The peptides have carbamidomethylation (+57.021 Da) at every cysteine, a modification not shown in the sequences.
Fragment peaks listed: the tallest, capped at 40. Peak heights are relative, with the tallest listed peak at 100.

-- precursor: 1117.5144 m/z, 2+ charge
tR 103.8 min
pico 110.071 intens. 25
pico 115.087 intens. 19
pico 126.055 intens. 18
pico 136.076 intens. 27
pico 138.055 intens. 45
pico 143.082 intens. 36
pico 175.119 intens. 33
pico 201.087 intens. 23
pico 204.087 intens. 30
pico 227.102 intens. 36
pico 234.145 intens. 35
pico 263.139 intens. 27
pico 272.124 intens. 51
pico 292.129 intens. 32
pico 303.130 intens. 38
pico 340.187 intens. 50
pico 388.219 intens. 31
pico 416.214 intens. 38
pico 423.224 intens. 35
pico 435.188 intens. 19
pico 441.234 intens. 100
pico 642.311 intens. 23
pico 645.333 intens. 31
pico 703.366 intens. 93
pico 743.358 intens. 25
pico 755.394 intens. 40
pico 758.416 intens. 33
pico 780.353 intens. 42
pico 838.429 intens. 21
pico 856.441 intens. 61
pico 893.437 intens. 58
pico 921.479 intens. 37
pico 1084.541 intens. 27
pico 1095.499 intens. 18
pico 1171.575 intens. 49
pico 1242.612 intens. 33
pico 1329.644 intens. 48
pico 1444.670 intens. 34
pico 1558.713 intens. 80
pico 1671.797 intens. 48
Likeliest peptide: AAEYQLNDSASYYLNQLDR
Confidence in the match: high, 90%
Could also be: none close
Mods: none | Theoretical neutral mass: 2233.0287 Da | Mass error: -6.5 ppm | Share of listed intensity explained: 39% | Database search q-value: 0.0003 | Source protein: Guanine nucleotide-binding protein G(t) subunit alpha-2 (GNAT2, P04696) | Residues: 143-161 | Measured neutral mass: 2233.014 Da | Order not shown by the fragments: N15-D18
Fragment ions: 1558.713 -> y(13), 272.124 -> b(3), 1171.575 -> y(9), 1329.644 -> y(11), 1671.797 -> y(14), 921.479 -> y(7), 143.082 -> b(2), 1444.670 -> y(12), 758.416 -> y(6), 1242.612 -> y(10), 175.119 -> y(1), 645.333 -> y(5), 136.076 -> imm(Y), 1084.541 -> y(8), 435.188 -> b(4), 115.087 -> a(2)

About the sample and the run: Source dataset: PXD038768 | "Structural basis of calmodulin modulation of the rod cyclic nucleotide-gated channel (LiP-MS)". Taxon: Bos taurus. Sample details: material: rod outer segment membranes. The proteins underwent trypsin digestion. Fragmentation: HCD; instrument: Orbitrap Exploris 480.